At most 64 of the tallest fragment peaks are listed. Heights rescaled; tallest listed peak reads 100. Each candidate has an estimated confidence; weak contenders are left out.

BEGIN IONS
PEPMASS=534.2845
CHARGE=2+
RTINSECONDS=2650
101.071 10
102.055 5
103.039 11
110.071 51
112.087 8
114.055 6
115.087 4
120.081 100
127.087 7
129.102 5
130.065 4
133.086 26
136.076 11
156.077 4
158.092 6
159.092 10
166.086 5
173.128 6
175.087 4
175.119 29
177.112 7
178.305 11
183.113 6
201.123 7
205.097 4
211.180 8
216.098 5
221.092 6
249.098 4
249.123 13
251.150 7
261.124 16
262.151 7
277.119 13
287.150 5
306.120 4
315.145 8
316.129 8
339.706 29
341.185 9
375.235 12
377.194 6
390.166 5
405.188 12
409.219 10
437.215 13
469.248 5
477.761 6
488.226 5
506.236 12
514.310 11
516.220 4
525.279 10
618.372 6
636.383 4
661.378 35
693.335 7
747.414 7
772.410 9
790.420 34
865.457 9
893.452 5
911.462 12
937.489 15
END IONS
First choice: (ac)-AFEFRLSR
Reliability: 99%
Modifications: acetylation on the N-terminus
Formula: C49H74N14O13
Theoretical neutral mass: 1066.5560 Da
Error: -1.4 ppm
Explained intensity: 54%
Bond coverage: 6 of 7
Observed mass: 1066.554 Da
Explained peaks: Imm-F 120.08, y5-NH3 661.38, y6-NH3 790.42, y5++ 339.71, y1 175.12, b2 261.12, y7-NH3 937.49, internal FE 277.12, internal FE-CO 249.12, y3 375.24, y4-NH3 514.31, p-H2O++ 525.28, a7 865.46, Imm-R-NH3 112.09, b5 693.34, internal LS 201.12, y2 262.15, y7++ 477.76, internal LS-H2O 183.11, b1 114.06, internal LS-CO 173.13, y1-NH3 158.09, Imm-E 102.06, b3 390.17, b7 893.45, y7-NH3++ 469.25

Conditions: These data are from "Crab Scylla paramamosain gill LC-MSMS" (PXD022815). Taxonomy: Scylla paramamosain. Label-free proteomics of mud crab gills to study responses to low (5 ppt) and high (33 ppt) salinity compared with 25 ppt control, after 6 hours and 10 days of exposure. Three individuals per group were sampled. Proteolysis was carried out with trypsin. MS2 spectra: HCD, acquired on Orbitrap Fusion Lumos.